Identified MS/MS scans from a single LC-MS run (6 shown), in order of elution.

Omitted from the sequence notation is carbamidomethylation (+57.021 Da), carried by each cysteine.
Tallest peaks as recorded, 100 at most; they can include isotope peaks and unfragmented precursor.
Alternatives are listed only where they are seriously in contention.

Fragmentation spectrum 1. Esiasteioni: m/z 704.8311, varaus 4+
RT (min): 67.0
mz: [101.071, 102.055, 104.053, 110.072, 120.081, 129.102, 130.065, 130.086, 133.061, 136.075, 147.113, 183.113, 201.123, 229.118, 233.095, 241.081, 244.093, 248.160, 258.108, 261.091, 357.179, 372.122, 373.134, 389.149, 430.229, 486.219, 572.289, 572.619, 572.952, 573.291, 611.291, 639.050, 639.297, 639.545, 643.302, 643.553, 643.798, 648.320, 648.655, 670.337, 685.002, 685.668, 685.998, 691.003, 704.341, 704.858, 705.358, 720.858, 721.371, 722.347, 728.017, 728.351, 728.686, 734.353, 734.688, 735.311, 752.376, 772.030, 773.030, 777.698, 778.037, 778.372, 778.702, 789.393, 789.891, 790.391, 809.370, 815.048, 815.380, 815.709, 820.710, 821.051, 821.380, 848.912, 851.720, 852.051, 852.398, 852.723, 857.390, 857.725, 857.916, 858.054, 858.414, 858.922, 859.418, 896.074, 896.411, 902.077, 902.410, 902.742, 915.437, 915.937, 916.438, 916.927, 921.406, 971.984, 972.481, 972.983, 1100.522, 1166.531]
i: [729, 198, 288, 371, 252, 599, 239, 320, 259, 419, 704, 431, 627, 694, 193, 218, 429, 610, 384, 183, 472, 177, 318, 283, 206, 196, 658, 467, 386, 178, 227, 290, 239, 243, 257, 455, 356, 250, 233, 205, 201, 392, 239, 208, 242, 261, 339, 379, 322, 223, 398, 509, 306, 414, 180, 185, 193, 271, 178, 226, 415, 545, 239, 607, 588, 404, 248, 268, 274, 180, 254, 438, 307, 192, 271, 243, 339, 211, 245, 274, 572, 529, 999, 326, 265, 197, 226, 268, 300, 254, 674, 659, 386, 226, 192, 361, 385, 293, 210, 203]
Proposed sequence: LDQEMEQLN(deam)HHTTTRTQMEMLTK, 98%
Peaks accounted for:
- y1+, 147.11
- y2+, 248.16
- y6+, 752.38
- y11++, 670.34
- y12++, 720.86
- y13++, 789.39
- y14++, 857.92
- y14+++, 572.29
- y15++, 915.44
- y16++, 971.98
- y16+++, 648.32
- y17+++, 691.00
- y18++, 1100.52
- y19+++, 777.70
- y20+++, 820.71
- b2+, 229.12
- b3+, 357.18
- b4+, 486.22
- y1-H2O+, 129.10
- y1-NH3+, 130.09
- y6-H2O+, 734.35
- y10-NH3++, 611.29
- y14-H2O++, 848.91
- a2+, 201.12
- internal DQE, 373.13
- internal QEM, 389.15
- imm(Q), 101.07
- imm(E), 102.06
- imm(M), 104.05
- imm(H), 110.07
- y14+++ isotope, 572.62
- y14+++ 2nd isotope, 572.95
- y14+++ 3rd isotope, 573.29
- y16+++ isotope, 648.66
- y19+++ isotope, 778.04
- y19+++ 2nd isotope, 778.37
- y19+++ 3rd isotope, 778.70
- y13++ isotope, 789.89
- y13++ 2nd isotope, 790.39
- y20+++ isotope, 821.05
- y20+++ 2nd isotope, 821.38
- y14++ isotope, 858.41
- y14++ 2nd isotope, 858.92
- y14++ 3rd isotope, 859.42
- y15++ isotope, 915.94
- y15++ 2nd isotope, 916.44
- y16++ isotope, 972.48
- y16++ 2nd isotope, 972.98

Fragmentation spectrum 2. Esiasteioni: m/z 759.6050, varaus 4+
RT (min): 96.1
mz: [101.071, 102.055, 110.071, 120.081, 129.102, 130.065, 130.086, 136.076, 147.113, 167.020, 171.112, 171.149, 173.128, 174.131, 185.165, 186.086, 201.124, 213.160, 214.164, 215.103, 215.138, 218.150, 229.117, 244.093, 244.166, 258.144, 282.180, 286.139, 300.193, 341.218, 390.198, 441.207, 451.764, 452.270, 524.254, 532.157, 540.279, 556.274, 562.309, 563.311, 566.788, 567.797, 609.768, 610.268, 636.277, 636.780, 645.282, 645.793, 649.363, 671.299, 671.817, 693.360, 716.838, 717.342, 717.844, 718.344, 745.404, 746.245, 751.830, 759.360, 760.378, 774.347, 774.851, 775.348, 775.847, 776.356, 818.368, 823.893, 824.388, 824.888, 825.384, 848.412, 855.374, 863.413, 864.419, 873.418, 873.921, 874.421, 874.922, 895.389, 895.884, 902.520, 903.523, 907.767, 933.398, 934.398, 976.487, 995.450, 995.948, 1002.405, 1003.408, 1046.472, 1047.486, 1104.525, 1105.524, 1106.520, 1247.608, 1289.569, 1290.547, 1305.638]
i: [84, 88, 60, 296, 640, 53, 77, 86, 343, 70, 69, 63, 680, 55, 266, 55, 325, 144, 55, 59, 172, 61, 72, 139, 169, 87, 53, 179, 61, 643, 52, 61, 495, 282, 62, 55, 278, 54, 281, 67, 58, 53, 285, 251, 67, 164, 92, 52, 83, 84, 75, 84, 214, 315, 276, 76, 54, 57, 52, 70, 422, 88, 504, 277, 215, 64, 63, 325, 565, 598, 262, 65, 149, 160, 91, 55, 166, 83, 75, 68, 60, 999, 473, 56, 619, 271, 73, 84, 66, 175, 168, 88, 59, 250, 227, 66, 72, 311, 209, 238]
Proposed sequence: KPSAGDDFDLGDAVVDGEN(deam)DDPRPPNPPK, 99%
Peaks accounted for:
- y1+, 147.11
- y2+, 244.17
- y3+, 341.22
- y3++, 171.11
- y6+, 649.36
- y8+, 902.52
- y8++, 451.76
- y10++, 566.79
- y11+, 1247.61
- y13++, 717.34
- y14++, 774.85
- y15++, 824.39
- y16++, 873.92
- y19++, 995.45
- b6+, 556.27
- b7+, 671.30
- b8+, 818.37
- b9+, 933.40
- b10+, 1046.47
- b12++, 609.77
- b13+, 1289.57
- b13++, 645.28
- y1-H2O+, 129.10
- y1-NH3+, 130.09
- b13-H2O++, 636.28
- b13-NH3++, 636.78
- internal DL-CO, 201.12
- internal VD, 215.10
- internal DL, 229.12
- internal AGD, 244.09
- internal DLG, 286.14
- internal PRPPN, 562.31
- imm(E), 102.06
- imm(F), 120.08
- y8++ isotope, 452.27
- internal PRPPN isotope, 563.31
- b12++ isotope, 610.27
- y13++ isotope, 717.84
- y13++ 2nd isotope, 718.34
- y14++ isotope, 775.35
- y14++ 2nd isotope, 775.85
- y14++ 3rd isotope, 776.36
- y15++ isotope, 824.89
- y15++ 2nd isotope, 825.38
- y16++ isotope, 874.42
- y16++ 2nd isotope, 874.92
- y8+ isotope, 903.52
- b9+ isotope, 934.40
- y19++ isotope, 995.95

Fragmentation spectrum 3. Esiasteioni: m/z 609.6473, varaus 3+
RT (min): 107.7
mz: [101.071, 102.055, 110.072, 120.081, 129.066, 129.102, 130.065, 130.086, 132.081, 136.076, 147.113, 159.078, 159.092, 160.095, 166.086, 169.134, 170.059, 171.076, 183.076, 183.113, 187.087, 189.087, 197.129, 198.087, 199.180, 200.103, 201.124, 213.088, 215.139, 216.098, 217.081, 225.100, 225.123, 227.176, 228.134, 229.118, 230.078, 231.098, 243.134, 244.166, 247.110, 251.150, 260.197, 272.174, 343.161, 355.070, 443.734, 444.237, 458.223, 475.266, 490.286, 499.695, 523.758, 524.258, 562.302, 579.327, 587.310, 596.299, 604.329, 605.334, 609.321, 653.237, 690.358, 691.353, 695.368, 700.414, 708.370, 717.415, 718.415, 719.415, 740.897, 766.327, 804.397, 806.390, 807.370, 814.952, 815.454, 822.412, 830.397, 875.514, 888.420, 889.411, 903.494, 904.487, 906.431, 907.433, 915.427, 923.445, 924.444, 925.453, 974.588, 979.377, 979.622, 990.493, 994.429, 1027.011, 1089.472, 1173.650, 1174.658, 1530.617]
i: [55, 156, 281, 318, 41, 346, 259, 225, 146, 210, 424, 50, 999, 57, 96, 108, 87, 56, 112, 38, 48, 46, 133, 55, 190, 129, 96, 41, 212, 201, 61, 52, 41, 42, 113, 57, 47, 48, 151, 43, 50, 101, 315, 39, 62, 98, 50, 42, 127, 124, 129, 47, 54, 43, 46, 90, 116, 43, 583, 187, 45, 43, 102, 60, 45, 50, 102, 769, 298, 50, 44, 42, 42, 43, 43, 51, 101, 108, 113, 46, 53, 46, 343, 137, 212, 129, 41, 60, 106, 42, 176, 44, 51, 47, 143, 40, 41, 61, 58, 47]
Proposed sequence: ELLHSQN(deam)TWLNTELK, 95%
Peaks accounted for:
- y1+, 147.11
- y2+, 260.20
- y4+, 490.29
- y5+, 604.33
- y6+, 717.42
- y7+, 903.49
- b2+, 243.13
- b6+, 708.37
- b8+, 924.44
- y1-H2O+, 129.10
- y1-NH3+, 130.09
- y7-NH3++, 443.73
- b2-H2O+, 225.12
- b4-H2O+, 475.27
- b5-H2O+, 562.30
- b6-H2O+, 690.36
- b8-H2O+, 906.43
- a1+, 102.06
- a2+, 215.14
- internal N(deam)T-CO, 189.09
- internal SQ-H2O, 198.09
- internal LL-CO, 199.18
- internal TE-H2O, 213.09
- internal SQ, 216.10
- internal N(deam)T, 217.08
- internal HS, 225.10
- internal LL, 227.18
- internal LN, 228.13
- internal TE, 231.10
- internal LH, 251.15
- internal LNTE, 458.22
- imm(Q), 101.07
- imm(H), 110.07
- imm(W), 159.09
- imm(W) isotope, 160.10
- y7-NH3++ isotope, 444.24
- y5+ isotope, 605.33
- y6+ isotope, 718.42
- y6+ 2nd isotope, 719.42
- b8-H2O+ isotope, 907.43
- b8+ isotope, 925.45

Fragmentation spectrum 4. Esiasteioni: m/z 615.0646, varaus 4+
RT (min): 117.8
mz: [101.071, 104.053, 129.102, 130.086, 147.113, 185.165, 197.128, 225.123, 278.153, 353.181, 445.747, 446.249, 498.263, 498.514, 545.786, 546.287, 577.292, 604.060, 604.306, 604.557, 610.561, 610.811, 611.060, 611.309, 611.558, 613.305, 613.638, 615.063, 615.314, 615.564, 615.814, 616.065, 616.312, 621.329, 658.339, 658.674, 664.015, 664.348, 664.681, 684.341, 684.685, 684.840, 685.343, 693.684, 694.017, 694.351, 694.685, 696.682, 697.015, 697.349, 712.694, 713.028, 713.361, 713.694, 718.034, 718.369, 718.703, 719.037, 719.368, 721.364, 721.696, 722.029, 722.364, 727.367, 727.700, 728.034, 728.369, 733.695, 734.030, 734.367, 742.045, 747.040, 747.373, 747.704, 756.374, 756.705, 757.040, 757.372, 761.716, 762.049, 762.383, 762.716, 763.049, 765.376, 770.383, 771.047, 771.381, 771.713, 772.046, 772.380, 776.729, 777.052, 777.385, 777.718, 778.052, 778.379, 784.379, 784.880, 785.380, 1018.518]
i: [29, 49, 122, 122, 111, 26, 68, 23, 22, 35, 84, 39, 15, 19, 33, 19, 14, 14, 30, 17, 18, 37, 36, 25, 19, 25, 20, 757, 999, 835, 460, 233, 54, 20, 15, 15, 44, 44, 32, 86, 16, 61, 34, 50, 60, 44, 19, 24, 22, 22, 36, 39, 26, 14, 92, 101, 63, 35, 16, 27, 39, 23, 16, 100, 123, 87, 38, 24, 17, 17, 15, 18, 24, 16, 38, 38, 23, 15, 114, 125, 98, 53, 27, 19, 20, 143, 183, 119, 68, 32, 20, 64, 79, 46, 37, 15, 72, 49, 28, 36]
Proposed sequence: (pyro)-QLQDEMLRRVDAENRLQTMK, 99%
Peaks accounted for:
- y1+, 147.11
- y2+, 278.15
- y7++, 445.75
- y9++, 545.79
- y16+++, 664.02
- b2+, 225.12
- b3+, 353.18
- b9++, 577.29
- b11++, 684.34
- b13++, 784.38
- b15+++, 613.31
- b17+++, 693.68
- b18+++, 727.37
- b19+++, 771.05
- y1-H2O+, 129.10
- y1-NH3+, 130.09
- a2+, 197.13
- p-H2O++++, 610.56
- p-NH3++++, 610.81
- p++++, 615.06
- imm(Q), 101.07
- imm(M), 104.05
- y7++ isotope, 446.25
- y9++ isotope, 546.29
- p-NH3++++ isotope, 611.06
- p-NH3++++ 2nd isotope, 611.31
- p-NH3++++ 3rd isotope, 611.56
- b15+++ isotope, 613.64
- p++++ isotope, 615.31
- p++++ 2nd isotope, 615.56
- p++++ 3rd isotope, 615.81
- y16+++ isotope, 664.35
- y16+++ 2nd isotope, 664.68
- b11++ isotope, 684.84
- b11++ 2nd isotope, 685.34
- b17+++ isotope, 694.02
- b17+++ 2nd isotope, 694.35
- b17+++ 3rd isotope, 694.69
- b18+++ isotope, 727.70
- b18+++ 2nd isotope, 728.03
- b18+++ 3rd isotope, 728.37
- b19+++ isotope, 771.38
- b19+++ 2nd isotope, 771.71
- b19+++ 3rd isotope, 772.05
- b13++ isotope, 784.88
- b13++ 2nd isotope, 785.38

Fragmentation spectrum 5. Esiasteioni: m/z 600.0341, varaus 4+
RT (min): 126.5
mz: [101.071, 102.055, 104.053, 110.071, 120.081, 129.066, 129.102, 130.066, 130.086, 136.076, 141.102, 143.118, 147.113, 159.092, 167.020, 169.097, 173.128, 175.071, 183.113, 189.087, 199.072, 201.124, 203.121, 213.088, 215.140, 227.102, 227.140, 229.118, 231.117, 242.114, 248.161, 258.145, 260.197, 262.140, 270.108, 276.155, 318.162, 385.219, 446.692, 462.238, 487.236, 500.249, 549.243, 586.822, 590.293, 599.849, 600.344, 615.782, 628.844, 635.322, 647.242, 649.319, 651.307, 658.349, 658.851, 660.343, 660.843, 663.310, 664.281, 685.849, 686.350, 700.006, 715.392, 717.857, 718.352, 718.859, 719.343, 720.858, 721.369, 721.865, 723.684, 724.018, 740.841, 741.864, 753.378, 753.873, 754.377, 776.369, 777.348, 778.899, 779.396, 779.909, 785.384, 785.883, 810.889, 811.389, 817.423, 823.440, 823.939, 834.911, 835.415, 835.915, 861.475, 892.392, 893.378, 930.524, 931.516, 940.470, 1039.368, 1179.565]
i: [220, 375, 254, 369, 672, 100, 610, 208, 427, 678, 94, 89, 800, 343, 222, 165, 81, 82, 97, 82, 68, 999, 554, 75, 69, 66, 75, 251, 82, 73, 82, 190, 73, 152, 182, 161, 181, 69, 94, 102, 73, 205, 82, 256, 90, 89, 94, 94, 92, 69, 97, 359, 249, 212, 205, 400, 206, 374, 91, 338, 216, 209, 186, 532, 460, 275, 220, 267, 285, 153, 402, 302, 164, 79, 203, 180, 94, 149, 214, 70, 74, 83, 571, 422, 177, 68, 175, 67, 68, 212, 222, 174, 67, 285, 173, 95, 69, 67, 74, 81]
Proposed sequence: DIRDYNDADM(ox)ARLLEQWEK, 99%
Peaks accounted for:
- y1+, 147.11
- y2+, 276.16
- y3+, 462.24
- y4+, 590.29
- y5+, 719.34
- y9++, 586.82
- y10++, 660.34
- y11++, 717.86
- y12++, 753.38
- y13++, 810.89
- y17+++, 723.68
- b2+, 229.12
- b3+, 385.22
- b4+, 500.25
- b5+, 663.31
- b6+, 777.35
- b7+, 892.39
- b7++, 446.69
- y1-H2O+, 129.10
- y1-NH3+, 130.09
- y2-H2O+, 258.15
- y2-NH3++, 130.07
- b4-NH3++, 242.11
- a2+, 201.12
- internal RDYN, 549.24
- imm(Q), 101.07
- imm(E), 102.06
- imm(M), 104.05
- imm(Y), 136.08
- imm(W), 159.09
- y10++ isotope, 660.84
- y11++ isotope, 718.35
- y11++ 2nd isotope, 718.86
- y17+++ isotope, 724.02
- y12++ isotope, 753.87
- y12++ 2nd isotope, 754.38
- y13++ isotope, 811.39

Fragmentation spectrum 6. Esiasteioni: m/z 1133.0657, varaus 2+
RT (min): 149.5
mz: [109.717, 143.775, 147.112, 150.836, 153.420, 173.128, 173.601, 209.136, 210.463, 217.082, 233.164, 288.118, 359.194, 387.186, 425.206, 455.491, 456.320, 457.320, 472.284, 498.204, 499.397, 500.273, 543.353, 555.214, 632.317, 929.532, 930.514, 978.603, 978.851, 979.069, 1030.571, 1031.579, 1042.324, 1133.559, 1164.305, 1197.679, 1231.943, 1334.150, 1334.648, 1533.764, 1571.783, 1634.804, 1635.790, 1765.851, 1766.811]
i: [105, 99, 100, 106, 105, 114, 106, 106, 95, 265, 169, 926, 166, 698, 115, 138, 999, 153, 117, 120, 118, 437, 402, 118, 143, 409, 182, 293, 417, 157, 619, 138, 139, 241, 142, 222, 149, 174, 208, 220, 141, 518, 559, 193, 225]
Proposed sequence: TDAVLMTSDDSVTGSELSPLVK, 99%
Peaks accounted for:
- y1+, 147.11
- y4+, 456.32
- y5+, 543.35
- y9+, 929.53
- y10+, 1030.57
- y15+, 1533.76
- y16+, 1634.80
- y17+, 1765.85
- b2+, 217.08
- b3+, 288.12
- b4+, 387.19
- b5+, 500.27
- a4+, 359.19
- y4+ isotope, 457.32
- y10+ isotope, 1031.58

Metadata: The biological source of the sample is Homo sapiens. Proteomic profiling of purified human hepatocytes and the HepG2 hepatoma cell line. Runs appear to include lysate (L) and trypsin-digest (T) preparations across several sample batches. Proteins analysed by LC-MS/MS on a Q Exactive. Sample conditions: method: Q Exactive, LC-MS/MS. Proteins were cut into peptides with trypsin. For these spectra the fragmentation method was HCD.